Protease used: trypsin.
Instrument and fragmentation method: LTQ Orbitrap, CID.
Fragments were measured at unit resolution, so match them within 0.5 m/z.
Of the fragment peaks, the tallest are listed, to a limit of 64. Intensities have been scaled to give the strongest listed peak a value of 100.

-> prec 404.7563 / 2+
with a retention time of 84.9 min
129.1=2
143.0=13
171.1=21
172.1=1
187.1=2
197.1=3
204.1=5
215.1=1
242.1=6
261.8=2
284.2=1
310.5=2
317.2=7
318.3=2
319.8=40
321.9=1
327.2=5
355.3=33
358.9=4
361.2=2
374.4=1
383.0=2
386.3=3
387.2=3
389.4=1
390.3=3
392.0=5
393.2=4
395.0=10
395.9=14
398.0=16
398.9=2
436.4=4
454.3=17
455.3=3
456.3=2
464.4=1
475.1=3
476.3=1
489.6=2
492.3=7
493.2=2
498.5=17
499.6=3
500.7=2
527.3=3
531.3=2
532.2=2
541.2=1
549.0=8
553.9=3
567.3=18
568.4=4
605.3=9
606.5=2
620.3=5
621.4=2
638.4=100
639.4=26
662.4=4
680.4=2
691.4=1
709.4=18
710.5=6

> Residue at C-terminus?
K, that is, lysine.

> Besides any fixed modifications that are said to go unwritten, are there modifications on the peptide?
None to report.

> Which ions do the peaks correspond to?
317.2 -> y3; 454.3 -> y4; 567.3 -> y5; 680.4 -> y6; 242.1 -> b2; 355.3 -> b3; 492.3 -> b4; 662.4 -> b6; 129.1 -> y1-H2O; 327.2 -> a3; 395.9 -> p-H2O++; 455.3 -> y4 isotope; 493.2 -> b4 isotope; 568.4 -> y5 isotope

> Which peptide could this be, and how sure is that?
QILHGLK, probability 0.99